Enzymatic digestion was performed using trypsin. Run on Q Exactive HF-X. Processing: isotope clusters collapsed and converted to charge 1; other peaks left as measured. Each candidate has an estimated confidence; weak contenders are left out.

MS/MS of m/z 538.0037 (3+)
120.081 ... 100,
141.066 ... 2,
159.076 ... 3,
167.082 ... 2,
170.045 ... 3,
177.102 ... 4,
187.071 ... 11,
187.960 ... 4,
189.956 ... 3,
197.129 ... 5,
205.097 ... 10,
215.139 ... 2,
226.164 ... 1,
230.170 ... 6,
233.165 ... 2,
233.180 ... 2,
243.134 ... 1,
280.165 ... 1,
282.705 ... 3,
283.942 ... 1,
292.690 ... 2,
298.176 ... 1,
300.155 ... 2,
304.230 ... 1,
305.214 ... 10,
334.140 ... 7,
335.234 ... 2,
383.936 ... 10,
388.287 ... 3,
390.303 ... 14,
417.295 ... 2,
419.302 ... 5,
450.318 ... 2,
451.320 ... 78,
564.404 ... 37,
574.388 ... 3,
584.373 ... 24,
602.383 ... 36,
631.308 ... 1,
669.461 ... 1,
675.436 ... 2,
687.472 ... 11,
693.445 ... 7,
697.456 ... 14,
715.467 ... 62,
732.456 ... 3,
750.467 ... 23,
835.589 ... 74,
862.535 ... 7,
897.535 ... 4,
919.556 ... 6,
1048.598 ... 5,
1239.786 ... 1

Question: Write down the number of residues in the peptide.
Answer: It contains 9 residues.

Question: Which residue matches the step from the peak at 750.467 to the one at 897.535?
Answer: That is a gap of 147.068, so it matches phenylalanine (F) (residue mass 147.068).

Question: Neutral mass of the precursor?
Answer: It is 1610.989 Da, since (m/z − 1.00728) × 3 gives that value.

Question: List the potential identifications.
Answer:
1. [TMTpro]-IPSLFGELK[TMTpro] - 99%

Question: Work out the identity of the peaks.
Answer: 120.081 F immonium, 159.076 int GE-28, 177.102 int FG-28, 187.071 int GE, 205.097 int FG, 215.139 int EL-28, 226.164 y1^2, 243.134 int EL, 280.165 int PSL-18, 282.705 y2^2, 298.176 int PSL, 300.155 int GEL, 305.214 whole tag, 334.140 int FGE, 390.303 a1, 451.320 y1, 564.404 y2, 574.388 a3, 584.373 b3-18, 602.383 b3, 631.308 int PSLFGE, 675.436 y3-18, 687.472 a4, 693.445 y3, 697.456 b4-18, 715.467 b4, 732.456 y4-18, 750.467 y4, 862.535 b5, 897.535 y5, 919.556 b6, 1048.598 b7

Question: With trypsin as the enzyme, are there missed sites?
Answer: It has none.

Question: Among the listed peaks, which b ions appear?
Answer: b3, b4, b5, b6 and b7.

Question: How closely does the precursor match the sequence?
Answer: From the calculated m/z, 538.0037, an error of 0.0 ppm follows.